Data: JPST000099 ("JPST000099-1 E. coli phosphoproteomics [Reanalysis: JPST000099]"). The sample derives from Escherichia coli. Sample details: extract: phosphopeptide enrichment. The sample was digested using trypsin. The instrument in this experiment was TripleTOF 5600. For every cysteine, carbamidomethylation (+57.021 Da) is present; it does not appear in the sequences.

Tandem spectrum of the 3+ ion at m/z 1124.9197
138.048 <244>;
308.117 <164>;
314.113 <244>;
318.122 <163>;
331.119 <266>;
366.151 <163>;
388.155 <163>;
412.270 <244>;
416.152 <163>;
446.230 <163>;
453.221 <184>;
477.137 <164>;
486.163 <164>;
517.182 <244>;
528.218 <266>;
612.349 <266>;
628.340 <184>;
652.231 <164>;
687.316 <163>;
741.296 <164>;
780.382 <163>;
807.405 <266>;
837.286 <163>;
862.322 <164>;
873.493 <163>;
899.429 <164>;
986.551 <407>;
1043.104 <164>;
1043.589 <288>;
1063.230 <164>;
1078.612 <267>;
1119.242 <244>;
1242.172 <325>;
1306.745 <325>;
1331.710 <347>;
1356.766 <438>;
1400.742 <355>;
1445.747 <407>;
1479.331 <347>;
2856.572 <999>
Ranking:
1. DANDTGSTEVQVALLTAQINHLQGHFAEHKK, toss-up
Marked peaks: [(412.270, "y3"), (517.182, "b5"), (612.349, "y5"), (986.551, "y17++"), (1078.612, "y19++"), (1119.242, "parent-NH3+++"), (1331.710, "y11"), (1356.766, "y24++"), (1445.747, "y12"), (2856.572, "y26")]